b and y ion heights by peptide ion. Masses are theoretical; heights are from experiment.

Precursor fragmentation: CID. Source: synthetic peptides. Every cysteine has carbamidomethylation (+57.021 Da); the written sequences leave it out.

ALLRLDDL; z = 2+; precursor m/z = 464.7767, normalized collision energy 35
m/z 132.10: 20 [y(1)]
m/z 185.13: 270 [b(2)]
m/z 247.13: 230 [y(2)]
m/z 298.21: 70 [b(3)]
m/z 341.72: 20 [b(6)^2]
m/z 362.16: 70 [y(3)]
m/z 372.72: 30 [y(6)^2]
m/z 399.23: 450 [b(7)^2]
m/z 429.26: 80 [y(7)^2]
m/z 454.31: 160 [b(4)]
m/z 475.24: 70 [y(4)]
m/z 567.40: 150 [b(5)]
m/z 631.34: 260 [y(5)]
m/z 682.42: 410 [b(6)]
m/z 744.43: 1000 [y(6)]
m/z 797.45: 570 [b(7)]
m/z 857.51: 10 [y(7)]

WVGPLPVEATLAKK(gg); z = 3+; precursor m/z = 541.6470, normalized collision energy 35
m/z 261.16: 40 [y(1)]
m/z 286.15: 190 [b(2)]
m/z 287.19: 30 [y(4)^2]
m/z 337.71: 20 [y(5)^2]
m/z 343.18: 20 [b(3)]
m/z 373.23: 20 [y(6)^2]
m/z 389.25: 60 [y(2)]
m/z 437.75: 20 [y(7)^2]
m/z 440.23: 30 [b(4)]
m/z 460.29: 270 [y(3)]
m/z 535.81: 20 [y(9)^2]
m/z 553.31: 60 [b(5)]
m/z 573.37: 260 [y(4)]
m/z 640.88: 80 [y(11)^2]
m/z 650.37: 20 [b(6)]
m/z 669.39: 1000 [y(12)^2]
m/z 674.42: 90 [y(5)]
m/z 681.89: 10 [b(13)^2]
m/z 718.93: 70 [y(13)^2]
m/z 745.46: 30 [y(6)]
m/z 749.43: 30 [b(7)]
m/z 874.50: 20 [y(7)]
m/z 878.48: 40 [b(8)]
m/z 949.51: 20 [b(9)]
m/z 1050.56: 20 [b(10)]

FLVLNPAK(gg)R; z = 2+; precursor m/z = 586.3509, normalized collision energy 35
m/z 175.12: 80 [y(1)]
m/z 261.16: 380 [b(2)]
m/z 350.20: 20 [y(5)^2]
m/z 360.23: 480 [b(3)]
m/z 406.74: 60 [y(6)^2]
m/z 417.26: 60 [y(2)]
m/z 456.27: 400 [y(7)^2]
m/z 473.31: 240 [b(4)]
m/z 488.29: 90 [y(3)]
m/z 499.30: 20 [b(8)^2]
m/z 512.82: 40 [y(8)^2]
m/z 684.41: 40 [b(6)]
m/z 699.39: 1000 [y(5)]
m/z 755.45: 30 [b(7)]
m/z 812.47: 510 [y(6)]
m/z 911.54: 240 [y(7)]
m/z 997.58: 140 [b(8)]

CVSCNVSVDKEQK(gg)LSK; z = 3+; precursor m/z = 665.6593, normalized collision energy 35
m/z 260.11: 60 [b(2)]
m/z 347.14: 30 [b(3)]
m/z 487.79: 50 [y(7)^2]
m/z 545.30: 20 [y(8)^2]
m/z 589.37: 10 [y(4)]
m/z 594.83: 20 [y(9)^2]
m/z 638.35: 90 [y(10)^2]
m/z 639.78: 10 [b(11)^2]
m/z 687.88: 40 [y(11)^2]
m/z 703.81: 30 [b(12)^2]
m/z 717.43: 10 [y(5)]
m/z 744.90: 80 [y(12)^2]
m/z 824.92: 60 [y(13)^2]
m/z 846.47: 20 [y(6)]
m/z 868.44: 1000 [y(14)^2]
m/z 917.97: 50 [y(15)^2]
m/z 924.93: 30 [b(15)^2]
m/z 974.56: 10 [y(7)]
m/z 1089.59: 10 [y(8)]

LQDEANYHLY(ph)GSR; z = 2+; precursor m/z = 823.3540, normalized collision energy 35
m/z 242.15: 40 [b(2)]
m/z 262.15: 50 [y(2)]
m/z 319.17: 170 [y(3)]
m/z 357.18: 100 [b(3)]
m/z 406.68: 50 [y(6)^2]
m/z 486.22: 90 [b(4)]
m/z 488.21: 100 [y(7)^2]
m/z 542.76: 100 [b(9)^2]
m/z 545.23: 60 [y(8)^2]
m/z 557.26: 90 [b(5)]
m/z 562.20: 530 [y(4)]
m/z 580.75: 170 [y(9)^2]
m/z 645.27: 190 [y(10)^2]
m/z 664.27: 40 [b(10)^2]
m/z 671.30: 140 [b(6)]
m/z 675.29: 710 [y(5)]
m/z 692.78: 60 [b(11)^2]
m/z 702.78: 1000 [y(11)^2]
m/z 736.30: 70 [b(12)^2]
m/z 766.81: 120 [y(12)^2]
m/z 812.35: 540 [y(6)]
m/z 834.36: 20 [b(7)]
m/z 971.42: 450 [b(8)]
m/z 975.41: 580 [y(7)]
m/z 1084.51: 390 [b(9)]
m/z 1089.45: 500 [y(8)]
m/z 1160.49: 520 [y(9)]
m/z 1289.53: 70 [y(10)]
m/z 1327.54: 280 [b(10)]
m/z 1384.56: 60 [b(11)]
m/z 1404.56: 270 [y(11)]
m/z 1471.59: 60 [b(12)]

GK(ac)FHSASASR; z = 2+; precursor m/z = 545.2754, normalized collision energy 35
m/z 175.12: 30 [y(1)]
m/z 228.13: 320 [b(2)]
m/z 262.15: 50 [y(2)]
m/z 333.19: 60 [y(3)]
m/z 335.67: 30 [b(6)^2]
m/z 358.18: 290 [y(7)^2]
m/z 375.20: 200 [b(3)]
m/z 414.70: 110 [b(8)^2]
m/z 420.22: 210 [y(4)]
m/z 431.71: 470 [y(8)^2]
m/z 491.26: 370 [y(5)]
m/z 512.26: 340 [b(4)]
m/z 516.76: 690 [y(9)^2]
m/z 578.29: 1000 [y(6)]
m/z 599.29: 160 [b(5)]
m/z 670.33: 100 [b(6)]
m/z 715.35: 870 [y(7)]
m/z 757.36: 50 [b(7)]
m/z 828.40: 50 [b(8)]
m/z 862.42: 650 [y(8)]
m/z 915.43: 70 [b(9)]

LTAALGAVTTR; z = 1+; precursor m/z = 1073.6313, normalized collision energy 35
m/z 357.21: 250 [b(4)]
m/z 377.21: 350 [y(3)]
m/z 470.30: 350 [b(5)]
m/z 476.28: 300 [y(4)]
m/z 527.32: 200 [b(6)]
m/z 547.32: 350 [y(5)]
m/z 598.36: 950 [b(7)]
m/z 604.34: 700 [y(6)]
m/z 697.42: 900 [b(8)]
m/z 717.43: 850 [y(7)]
m/z 788.46: 700 [y(8)]
m/z 798.47: 350 [b(9)]
m/z 859.50: 1000 [y(9)]
m/z 899.52: 450 [b(10)]
m/z 960.55: 450 [y(10)]

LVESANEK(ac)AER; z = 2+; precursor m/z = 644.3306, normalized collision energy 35
m/z 213.16: 210 [b(2)]
m/z 304.16: 170 [y(2)]
m/z 342.20: 150 [b(3)]
m/z 375.20: 330 [y(3)]
m/z 394.70: 30 [y(6)^2]
m/z 429.23: 50 [b(4)]
m/z 430.22: 30 [y(7)^2]
m/z 473.73: 20 [y(8)^2]
m/z 500.27: 120 [b(5)]
m/z 538.25: 1000 [y(9)^2]
m/z 545.30: 340 [y(4)]
m/z 587.79: 120 [y(10)^2]
m/z 614.31: 70 [b(6)]
m/z 674.35: 210 [y(5)]
m/z 743.36: 80 [b(7)]
m/z 788.39: 670 [y(6)]
m/z 859.43: 270 [y(7)]
m/z 913.46: 110 [b(8)]
m/z 946.46: 770 [y(8)]
m/z 984.50: 80 [b(9)]
m/z 1075.50: 900 [y(9)]
m/z 1113.54: 130 [b(10)]
m/z 1174.57: 10 [y(10)]